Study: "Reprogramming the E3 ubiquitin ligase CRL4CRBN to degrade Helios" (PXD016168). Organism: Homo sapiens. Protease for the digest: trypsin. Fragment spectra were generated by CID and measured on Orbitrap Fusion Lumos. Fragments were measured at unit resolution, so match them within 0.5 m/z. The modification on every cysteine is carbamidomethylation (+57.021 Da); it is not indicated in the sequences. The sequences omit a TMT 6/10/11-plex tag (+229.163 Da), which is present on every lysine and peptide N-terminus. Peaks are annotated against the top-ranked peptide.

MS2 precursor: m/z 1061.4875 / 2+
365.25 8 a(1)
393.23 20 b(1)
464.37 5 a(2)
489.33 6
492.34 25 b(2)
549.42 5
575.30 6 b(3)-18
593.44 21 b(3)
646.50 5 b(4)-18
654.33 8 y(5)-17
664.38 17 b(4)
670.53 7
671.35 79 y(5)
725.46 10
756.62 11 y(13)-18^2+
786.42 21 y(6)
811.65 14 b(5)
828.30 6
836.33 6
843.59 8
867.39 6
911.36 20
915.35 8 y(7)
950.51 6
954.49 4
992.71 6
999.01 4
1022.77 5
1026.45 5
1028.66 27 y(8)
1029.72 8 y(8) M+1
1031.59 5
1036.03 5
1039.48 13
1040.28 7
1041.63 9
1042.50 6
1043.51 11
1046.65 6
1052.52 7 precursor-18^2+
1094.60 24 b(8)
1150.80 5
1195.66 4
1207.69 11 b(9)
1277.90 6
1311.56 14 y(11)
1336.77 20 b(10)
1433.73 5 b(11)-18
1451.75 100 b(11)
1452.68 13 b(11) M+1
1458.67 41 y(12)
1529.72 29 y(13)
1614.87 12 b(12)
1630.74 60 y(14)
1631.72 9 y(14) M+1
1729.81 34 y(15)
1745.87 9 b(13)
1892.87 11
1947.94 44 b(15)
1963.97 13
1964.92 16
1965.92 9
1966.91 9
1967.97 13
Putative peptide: YVTAFN(-nh3)GELEDYMSDR (confidence 70%)
Precursor neutral mass: 2120.960 Da